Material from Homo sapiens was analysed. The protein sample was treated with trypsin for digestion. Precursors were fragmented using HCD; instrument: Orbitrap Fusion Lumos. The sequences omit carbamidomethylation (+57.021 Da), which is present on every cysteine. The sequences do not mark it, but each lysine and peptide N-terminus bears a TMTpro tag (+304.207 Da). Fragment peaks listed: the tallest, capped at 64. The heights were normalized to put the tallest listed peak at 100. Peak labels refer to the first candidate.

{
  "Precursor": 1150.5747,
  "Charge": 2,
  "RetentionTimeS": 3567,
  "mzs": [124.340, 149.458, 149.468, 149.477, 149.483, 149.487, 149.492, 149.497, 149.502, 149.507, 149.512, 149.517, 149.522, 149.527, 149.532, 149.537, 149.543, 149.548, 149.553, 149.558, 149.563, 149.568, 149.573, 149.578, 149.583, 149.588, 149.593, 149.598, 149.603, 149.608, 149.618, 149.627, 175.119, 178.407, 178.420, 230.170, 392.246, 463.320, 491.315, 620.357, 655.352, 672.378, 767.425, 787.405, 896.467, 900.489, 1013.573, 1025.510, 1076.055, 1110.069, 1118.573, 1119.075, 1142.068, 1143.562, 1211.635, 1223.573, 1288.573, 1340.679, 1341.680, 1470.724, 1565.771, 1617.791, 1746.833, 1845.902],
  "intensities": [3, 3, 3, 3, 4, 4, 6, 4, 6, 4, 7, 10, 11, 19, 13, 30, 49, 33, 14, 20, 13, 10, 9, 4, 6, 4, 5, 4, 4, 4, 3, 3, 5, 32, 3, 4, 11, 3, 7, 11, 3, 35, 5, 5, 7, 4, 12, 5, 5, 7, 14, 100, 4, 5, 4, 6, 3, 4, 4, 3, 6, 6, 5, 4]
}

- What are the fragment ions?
  y1 (175.119), y6 (672.378), y7 (787.405), y8 (900.489), y9 (1013.573), b1 (392.246), b2 (491.315), b3 (620.357), b4 (767.425), b5 (896.467), b6 (1025.510), y6-17 (655.352), y11-64 (1211.635), y12-64 (1340.679), b8-64 (1223.573), a2 (463.320), precursor-64^2 (1118.573), precursor-17^2 (1142.068), y12-64 iso1 (1341.680)

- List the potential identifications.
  {"SVEFEEM[Oxidation]DILDQGALQR": "99%"}

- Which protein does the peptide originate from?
  UDP-glucose 4-epimerase (GALE, Q14376), residues 59 to 75.

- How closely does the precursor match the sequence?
  Against the calculated m/z of 1150.5736, the error is +0.9 ppm.

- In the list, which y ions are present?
  y1, y6, y7, y8 and y9.

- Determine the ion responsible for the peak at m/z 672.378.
  m/z: 672.378 | Ion: y6 | Description: the last 6 residues (QGALQR), charge 1+